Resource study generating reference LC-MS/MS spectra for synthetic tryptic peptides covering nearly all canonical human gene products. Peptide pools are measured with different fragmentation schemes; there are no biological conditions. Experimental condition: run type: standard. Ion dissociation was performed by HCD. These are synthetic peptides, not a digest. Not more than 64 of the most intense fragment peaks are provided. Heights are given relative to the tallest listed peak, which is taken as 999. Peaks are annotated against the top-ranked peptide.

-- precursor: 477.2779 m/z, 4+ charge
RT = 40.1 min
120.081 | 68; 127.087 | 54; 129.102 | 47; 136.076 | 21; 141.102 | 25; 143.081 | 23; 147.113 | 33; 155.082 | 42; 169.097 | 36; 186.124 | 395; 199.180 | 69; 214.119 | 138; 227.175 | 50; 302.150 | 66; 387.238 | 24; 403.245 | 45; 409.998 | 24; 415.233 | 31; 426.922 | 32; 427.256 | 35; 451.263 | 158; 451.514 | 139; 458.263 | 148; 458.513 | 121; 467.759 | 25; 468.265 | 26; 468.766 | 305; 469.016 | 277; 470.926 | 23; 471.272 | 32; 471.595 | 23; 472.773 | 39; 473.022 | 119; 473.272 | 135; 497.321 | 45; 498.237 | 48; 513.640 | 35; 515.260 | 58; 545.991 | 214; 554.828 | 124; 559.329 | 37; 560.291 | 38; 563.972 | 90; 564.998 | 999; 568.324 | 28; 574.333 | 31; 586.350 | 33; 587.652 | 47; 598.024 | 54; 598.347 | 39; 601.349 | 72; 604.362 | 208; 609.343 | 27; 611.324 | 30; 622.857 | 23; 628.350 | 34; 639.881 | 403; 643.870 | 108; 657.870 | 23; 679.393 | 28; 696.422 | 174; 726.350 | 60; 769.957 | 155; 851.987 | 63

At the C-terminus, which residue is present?
Lysine, i.e. K.

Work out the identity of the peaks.
y1 +K 147.113; y9^2 554.828; y10^2 +V 604.362; y10^3 403.245; y11^2 +A 639.881; y11^3 426.922; y12^2 +L 696.422; y13^2 +F 769.957; y13^3 513.640; y14^3 +P 545.991; y15^3 +G 564.998; y16^3 +V 598.024; b2 +NV 214.119; b5 +GPF 515.260; b6 +L 628.350; y1-18 129.102; b5-17 498.237; b6-17 611.324; a2 186.124; precursor-18^4 472.773; precursor-17^4 473.022; internal GP-28 127.087; internal GP 155.082; internal IL-28 199.180; internal IL 227.175; internal GPF 302.150; internal GPFL 415.233; Imm-F 120.081; y11^3 13C 427.256; precursor-17^4 13C 473.272

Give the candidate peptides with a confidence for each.
NVGPFLAVDQKHNILLK, 99%

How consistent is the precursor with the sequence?
Expected m/z 477.2782; deviation -0.6 ppm.

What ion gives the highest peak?
m/z 564.998 is labelled y15^3, which refers to the last 15 residues (GPFLAVDQKHNILLK), charge 3+.